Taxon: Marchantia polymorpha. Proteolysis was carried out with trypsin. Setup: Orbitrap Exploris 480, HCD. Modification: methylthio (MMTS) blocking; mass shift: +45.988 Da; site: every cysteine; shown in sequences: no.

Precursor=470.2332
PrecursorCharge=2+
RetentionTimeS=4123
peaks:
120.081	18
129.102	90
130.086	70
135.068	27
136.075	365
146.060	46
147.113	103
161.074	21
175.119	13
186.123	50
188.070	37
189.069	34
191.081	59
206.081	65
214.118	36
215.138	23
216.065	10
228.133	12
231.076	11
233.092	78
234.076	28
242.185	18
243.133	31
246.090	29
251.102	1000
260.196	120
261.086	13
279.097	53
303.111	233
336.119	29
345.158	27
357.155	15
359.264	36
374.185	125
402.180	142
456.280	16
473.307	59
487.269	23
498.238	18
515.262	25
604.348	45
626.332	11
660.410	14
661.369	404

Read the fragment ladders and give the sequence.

The precursor is at m/z 470.2332, its charge is 2+, and its neutral mass is 938.452 Da.

The y ions, taken from the C-terminus, build up from water plus a proton (19.018):
y1 147.113: +128.095 = K
y2 260.196: +113.083 = L/I
y3 359.264: +99.068 = V
y4 473.307: +114.043 = N
y5 604.348: +131.041 = M
y6 661.369: +57.021 = G
From the last y ion to the intact peptide (MH+): 278.09 = a gap (could be D + Y, or F + M, or M + M(+15.99), in either order)

b ions: N-terminus first, starting mass one proton (1.007):
b2 279.097: +278.090 = a gap (could be D + Y, or F + M, or M + M(+15.99), in either order)
b3 336.119: +57.022 = G

So far the sequence reads [278.090 Da]GMNVLK, with masses in place of the unread parts. Any L could be I.

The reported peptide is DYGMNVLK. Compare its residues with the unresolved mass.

DY weighs 278.090, for the gap of 278.090.
Whole peptide: calculated 938.453 Da, measured 938.452.

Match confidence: 99%
Explained peaks:
a2+ 251.10
y6+ 661.37
imm. Y 136.08
int. GMN 303.11
int. GMNV 402.18
y2+ 260.20
y1+ 147.11
y1-H2O+ 129.10
y1-NH3+ 130.09
y4+ 473.31
b2+ 279.10
int. NV-CO 186.12
y5+ 604.35
int. NV 214.12
y3+ 359.26
int. GM 189.07
b3+ 336.12
int. MN 246.09
int. MNV 345.16
int. GM-CO 161.07
y2-H2O+ 242.19
y4-NH3+ 456.28
b2-H2O+ 261.09